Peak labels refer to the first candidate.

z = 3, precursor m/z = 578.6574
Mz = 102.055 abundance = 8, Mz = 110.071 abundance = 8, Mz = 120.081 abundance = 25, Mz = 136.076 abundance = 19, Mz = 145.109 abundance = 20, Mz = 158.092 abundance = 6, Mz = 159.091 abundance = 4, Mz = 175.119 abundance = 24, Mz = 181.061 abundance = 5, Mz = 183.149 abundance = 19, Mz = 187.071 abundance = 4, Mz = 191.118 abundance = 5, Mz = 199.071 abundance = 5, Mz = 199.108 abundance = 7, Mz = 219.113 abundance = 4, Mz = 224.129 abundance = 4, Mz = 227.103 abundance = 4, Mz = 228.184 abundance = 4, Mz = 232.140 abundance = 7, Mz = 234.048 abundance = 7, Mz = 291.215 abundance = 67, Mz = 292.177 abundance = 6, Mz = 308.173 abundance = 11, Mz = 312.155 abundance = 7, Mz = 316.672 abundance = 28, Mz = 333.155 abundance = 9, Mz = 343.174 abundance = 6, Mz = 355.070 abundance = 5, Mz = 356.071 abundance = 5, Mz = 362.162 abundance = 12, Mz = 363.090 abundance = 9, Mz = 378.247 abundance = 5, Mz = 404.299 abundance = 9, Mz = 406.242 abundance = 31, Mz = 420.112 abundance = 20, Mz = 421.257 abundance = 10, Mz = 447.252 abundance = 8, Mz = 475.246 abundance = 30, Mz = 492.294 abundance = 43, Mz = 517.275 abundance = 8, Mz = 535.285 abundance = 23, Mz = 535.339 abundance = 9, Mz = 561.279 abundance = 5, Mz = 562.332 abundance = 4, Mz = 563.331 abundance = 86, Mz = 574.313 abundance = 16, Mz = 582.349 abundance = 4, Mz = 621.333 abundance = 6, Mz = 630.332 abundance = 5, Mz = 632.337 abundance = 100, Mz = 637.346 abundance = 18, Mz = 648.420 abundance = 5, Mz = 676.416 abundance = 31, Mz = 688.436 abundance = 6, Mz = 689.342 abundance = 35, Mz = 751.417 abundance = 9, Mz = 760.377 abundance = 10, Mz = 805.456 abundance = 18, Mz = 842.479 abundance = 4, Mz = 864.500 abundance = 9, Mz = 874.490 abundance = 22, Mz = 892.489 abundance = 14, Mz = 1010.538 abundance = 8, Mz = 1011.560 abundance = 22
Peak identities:
y_1	291.22
y_2	406.24
y_3	535.29
y_4	632.34
y_4++	316.67
y_6	842.48
b_1	308.17
b_2	421.26
b_3	492.29
b_4	563.33
b_5	676.42
b_6	805.46
b_7	892.49
y_3-H2O	517.28
a_4	535.34
a_5	648.42
a_7	864.50
int PE-CO	199.11
int PE	227.10
imm(E)	102.06
imm(Y)	136.08
cleaved tag	145.11
Potential peptides:
1) [+144.1021]-YLAALESPIPEDK[+144.1021]	almost certain, 99%
Chemical formula: C74[13C]6H128N16[15N]2O24; Calculated monoisotopic mass: 1732.9491 Da; Precursor error: +0.7 ppm; Bonds covered: 11 of 12; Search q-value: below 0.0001; From protein: EF-hand domain-containing protein 1 (Efhc1, Q9D9T8); Protein positions: 422-434; Organism: Mus musculus; Residues whose order the peaks leave open: P8-I9

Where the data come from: Biological source: Mus musculus. Digestion protease: trypsin. The instrument in this experiment was Q Exactive.